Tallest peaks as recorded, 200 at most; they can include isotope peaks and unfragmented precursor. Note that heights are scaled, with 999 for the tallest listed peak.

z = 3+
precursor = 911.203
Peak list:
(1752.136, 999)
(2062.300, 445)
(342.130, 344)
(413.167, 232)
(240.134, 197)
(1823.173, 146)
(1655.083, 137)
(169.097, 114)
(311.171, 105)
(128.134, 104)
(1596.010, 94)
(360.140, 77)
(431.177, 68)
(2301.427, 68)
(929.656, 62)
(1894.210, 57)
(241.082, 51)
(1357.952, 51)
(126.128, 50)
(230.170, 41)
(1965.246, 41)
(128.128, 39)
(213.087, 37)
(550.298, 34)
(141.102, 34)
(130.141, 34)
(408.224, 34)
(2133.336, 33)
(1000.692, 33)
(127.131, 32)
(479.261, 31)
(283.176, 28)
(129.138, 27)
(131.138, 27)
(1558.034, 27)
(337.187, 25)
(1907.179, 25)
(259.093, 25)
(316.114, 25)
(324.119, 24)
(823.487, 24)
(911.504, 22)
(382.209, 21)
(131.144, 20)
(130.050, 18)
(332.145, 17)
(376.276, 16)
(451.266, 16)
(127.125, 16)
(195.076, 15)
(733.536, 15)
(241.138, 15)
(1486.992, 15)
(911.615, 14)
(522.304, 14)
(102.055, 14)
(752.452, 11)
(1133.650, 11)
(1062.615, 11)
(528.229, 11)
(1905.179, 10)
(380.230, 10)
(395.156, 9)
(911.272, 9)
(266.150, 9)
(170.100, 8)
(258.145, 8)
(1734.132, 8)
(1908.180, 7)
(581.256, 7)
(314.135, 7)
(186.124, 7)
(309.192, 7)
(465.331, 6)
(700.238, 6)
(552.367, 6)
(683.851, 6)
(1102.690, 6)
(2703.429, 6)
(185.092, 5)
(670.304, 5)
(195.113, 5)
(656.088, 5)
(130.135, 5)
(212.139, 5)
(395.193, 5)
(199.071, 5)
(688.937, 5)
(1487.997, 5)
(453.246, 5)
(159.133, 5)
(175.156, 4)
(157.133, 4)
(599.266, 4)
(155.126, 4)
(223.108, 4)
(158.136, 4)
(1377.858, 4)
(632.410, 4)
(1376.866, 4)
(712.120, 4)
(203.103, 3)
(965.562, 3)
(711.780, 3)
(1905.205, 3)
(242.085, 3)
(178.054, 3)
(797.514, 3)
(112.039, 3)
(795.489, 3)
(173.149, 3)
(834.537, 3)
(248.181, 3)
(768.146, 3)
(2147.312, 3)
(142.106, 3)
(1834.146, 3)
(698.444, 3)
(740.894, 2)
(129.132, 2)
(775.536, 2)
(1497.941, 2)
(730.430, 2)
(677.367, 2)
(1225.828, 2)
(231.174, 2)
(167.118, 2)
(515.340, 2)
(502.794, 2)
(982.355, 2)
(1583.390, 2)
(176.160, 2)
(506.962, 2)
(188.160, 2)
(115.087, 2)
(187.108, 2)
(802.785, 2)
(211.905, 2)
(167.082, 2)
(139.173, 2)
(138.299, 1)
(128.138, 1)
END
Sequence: [+42.0106]-SETAPAAPAAAPPAEK[+229.1629]APVK[+229.1629]K[+229.1629]
How sure: firm
PTMs: acetylation on the N-terminus, a TMT 6/10/11-plex tag on K16, a TMT 6/10/11-plex tag on K20 and a TMT 6/10/11-plex tag on K21
Formula: C115[13C]12H210N27[15N]3O35
Share of listed intensity explained: 86%
Cleavages seen: 18 of 20
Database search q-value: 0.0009
Species: Homo sapiens
Neutral mass: 2730.587 Da
Peak assignments:
  1752.136 y10
  2062.300 y14
  342.130 b3-18
  413.167 b4-18
  240.134 internal APA
  1823.173 y11
  1655.083 y9
  169.097 internal AP
  311.171 internal APAA
  128.134 tag reporter
  360.140 b3
  431.177 b4
  2301.427 y17
  929.656 y4
  1894.210 y12
  241.082 b2-18
  1357.952 y6
  126.128 tag reporter
  230.170 intact tag
  1965.246 y13
  128.128 tag reporter
  141.102 internal AP-28
  130.141 tag reporter
  408.224 internal PAAPA
  2133.336 y15
  1000.692 y5
  127.131 tag reporter
  479.261 internal PAAPAA
  129.138 tag reporter
  131.138 tag reporter
  1558.034 y8
  337.187 internal PAAP
  259.093 b2
  823.487 internal PPAEK[+229.1629]A
  131.144 tag reporter
  332.145 a3
  376.276 y1
  127.125 tag reporter
  733.536 y2
  241.138 internal APA iso1
  1486.992 y7
  102.055 a1
  752.452 internal PPAEK[+229.1629]
  528.229 b5
  266.150 internal APP
  170.100 internal AP iso1
  1734.132 y10-18
  581.256 b6-18
  465.331 y4^2
  1102.690 y16^2
  670.304 b7
  195.113 internal PP
  130.135 tag reporter
  395.193 internal PPAE
  1487.997 y7 iso1
  599.266 b6
  242.085 b2-18 iso1
  142.106 internal AP-28 iso1
  129.132 tag reporter
  231.174 intact tag iso1
  167.118 internal PP-28
  128.138 tag reporter

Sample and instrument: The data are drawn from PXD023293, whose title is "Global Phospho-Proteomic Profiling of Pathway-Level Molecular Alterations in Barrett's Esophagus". Taxonomy: Homo sapiens. Sample conditions: material: esophageal biopsy; multiplexed: Barrett's esophagus, paired adjacent normal and non-Barrett's control biopsies. The enzyme used for digestion was trypsin. These spectra were measured on Q Exactive HF-X. These are deconvoluted peaks, so an ion of higher charge, the precursor included, can appear at its 1+ m/z.